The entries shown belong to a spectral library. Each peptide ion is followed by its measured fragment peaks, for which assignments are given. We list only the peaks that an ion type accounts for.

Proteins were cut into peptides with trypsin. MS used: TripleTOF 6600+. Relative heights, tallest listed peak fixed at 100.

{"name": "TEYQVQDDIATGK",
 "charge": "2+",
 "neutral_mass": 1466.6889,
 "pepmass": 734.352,
 "mz_values": [136.076, 147.113, 186.122, 203.102, 204.135, 231.097, 292.129, 305.183, 376.222, 391.197, 394.161, 489.308, 494.228, 504.208, 522.217, 528.770, 537.773, 604.324, 610.789, 621.294, 719.358, 725.350, 749.343, 829.399, 830.389, 847.417, 928.461, 946.483, 979.383, 1056.537, 1057.512, 1074.540, 1220.596, 1237.606, 1246.545, 1264.561],
 "intensity_values": [24.3, 3.6, 2.4, 23.4, 11.0, 73.8, 38.2, 25.8, 25.6, 6.1, 27.3, 5.2, 3.6, 4.9, 30.4, 7.3, 6.1, 11.0, 6.1, 31.6, 29.3, 7.3, 8.9, 23.0, 5.8, 97.9, 4.9, 100.0, 7.4, 6.2, 10.9, 35.2, 3.6, 92.5, 2.4, 2.4],
 "ion": ["Y immonium", "y1", "y2-H2O", "a2", "y2", "b2", "YQ internal", "y3", "y4", "YQV internal", "b3", "y5", "a4", "b4-H2O", "b4", "y10-H2O 2+", "y10 2+", "y6", "y11-NH3 2+", "b5", "y7", "precursor-H2O 2+", "b6", "y8-H2O", "y8-NH3", "y8", "y9-H2O", "y9", "b8", "y10-H2O", "y10-NH3", "y10", "y11-NH3", "y11", "b11-H2O", "b11"]}
Est. probability: 0.99

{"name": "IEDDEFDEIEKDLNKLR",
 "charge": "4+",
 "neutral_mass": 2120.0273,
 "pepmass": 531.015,
 "mz_values": [120.079, 215.140, 564.844, 758.455, 815.925, 816.413, 886.550, 1015.586, 1257.729, 1372.745, 1519.817, 1648.864, 1878.899, 1990.961, 2007.941],
 "intensity_values": [88.9, 100.0, 66.7, 73.0, 22.2, 22.2, 22.2, 33.3, 9.3, 88.9, 77.8, 44.4, 90.4, 33.3, 44.4],
 "ion": ["F immonium", "a2", "y9 2+", "y6", "y13-H2O 2+", "y13-NH3 2+", "y7", "y8", "y10", "y11", "y12", "y13", "y15", "y16-NH3", "y16"]}
Est. probability: 0.99

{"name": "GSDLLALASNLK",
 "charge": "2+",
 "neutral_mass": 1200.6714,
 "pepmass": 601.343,
 "mz_values": [117.067, 260.083, 373.170, 374.244, 461.268, 486.259, 532.307, 645.392, 670.367, 716.429, 829.523],
 "intensity_values": [15.4, 23.1, 48.5, 15.4, 7.7, 23.1, 38.5, 54.0, 17.6, 100.0, 40.8],
 "ion": ["a2", "b3", "b4", "y3", "y4", "b5", "y5", "y6", "b7", "y7", "y8"]}
Est. probability: 0.99

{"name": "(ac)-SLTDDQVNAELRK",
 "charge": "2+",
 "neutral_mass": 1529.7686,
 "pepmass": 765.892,
 "mz_values": [147.110, 225.122, 303.213, 344.177, 416.296, 441.192, 536.791, 545.342, 574.234, 616.377, 644.829, 684.292, 701.372, 730.422, 756.888, 757.377, 801.366, 829.487, 957.548, 986.462, 1072.563, 1187.587, 1288.631, 1384.682, 1530.779],
 "intensity_values": [1.2, 3.1, 3.1, 1.6, 3.7, 1.2, 2.5, 4.0, 3.1, 1.9, 1.9, 2.5, 1.9, 9.9, 2.5, 3.7, 1.2, 4.2, 4.9, 1.9, 3.7, 5.6, 6.8, 1.9, 100.0],
 "ion": ["y1", "b2-H2O", "y2", "b3", "y3", "b4-H2O", "y9 2+", "y4", "b5", "y5", "y11 2+", "b6-H2O", "y12 2+", "y6", "precursor-H2O 2+", "precursor-NH3 2+", "b7", "y7", "y8", "b9", "y9", "y10", "y11", "b12", "precursor"]}
Est. probability: 0.99